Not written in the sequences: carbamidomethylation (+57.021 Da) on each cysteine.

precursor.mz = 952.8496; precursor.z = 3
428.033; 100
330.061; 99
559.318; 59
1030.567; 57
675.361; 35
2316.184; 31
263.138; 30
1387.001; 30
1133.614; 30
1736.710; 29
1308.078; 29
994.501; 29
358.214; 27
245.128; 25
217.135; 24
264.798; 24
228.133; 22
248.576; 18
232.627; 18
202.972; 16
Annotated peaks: 559.32 = y5 | 1030.57 = y10 | 675.36 = b6 | 358.21 = IPF internal | 228.13 = b2
Shortlist:
1. LNVPHNPIIPFIEGDGIGVDVTPAMLK: 60%
2. none of these: 40%

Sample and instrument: The digest was prepared with trypsin.